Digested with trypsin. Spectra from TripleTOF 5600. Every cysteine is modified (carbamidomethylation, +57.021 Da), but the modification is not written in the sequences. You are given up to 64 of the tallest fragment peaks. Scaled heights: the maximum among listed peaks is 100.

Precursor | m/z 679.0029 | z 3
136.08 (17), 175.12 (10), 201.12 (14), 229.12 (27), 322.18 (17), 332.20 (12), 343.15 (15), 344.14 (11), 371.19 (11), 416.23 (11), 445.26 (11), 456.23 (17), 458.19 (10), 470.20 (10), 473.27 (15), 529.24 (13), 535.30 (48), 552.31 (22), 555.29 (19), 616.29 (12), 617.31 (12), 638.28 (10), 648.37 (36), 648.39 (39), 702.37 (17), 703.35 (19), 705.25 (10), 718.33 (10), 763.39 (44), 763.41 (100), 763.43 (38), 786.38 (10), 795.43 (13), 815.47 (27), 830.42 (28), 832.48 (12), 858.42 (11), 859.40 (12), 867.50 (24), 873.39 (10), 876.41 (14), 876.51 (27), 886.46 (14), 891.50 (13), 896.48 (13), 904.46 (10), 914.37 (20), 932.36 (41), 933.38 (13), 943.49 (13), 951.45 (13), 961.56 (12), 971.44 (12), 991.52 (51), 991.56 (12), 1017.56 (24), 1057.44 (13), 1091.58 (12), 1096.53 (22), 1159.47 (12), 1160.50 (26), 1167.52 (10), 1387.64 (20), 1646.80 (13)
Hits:
1. IVDQCSNGGLDLDINVFR - 0.90
Modified residues: only the fixed ones
Elemental formula: C86H139N25O30S
Calculated monoisotopic mass: 2033.9840 Da
Bond coverage: 8 of 17
Order not shown by the fragments: I1-C5, S6-L10, N15-V16
Peak labels: 175.12 y1; 322.18 y2; 535.30 y4; 648.39 y5; 763.41 y6; 876.51 y7; 991.52 y8; 616.29 b5; 1387.64 b13; 914.37 b9-17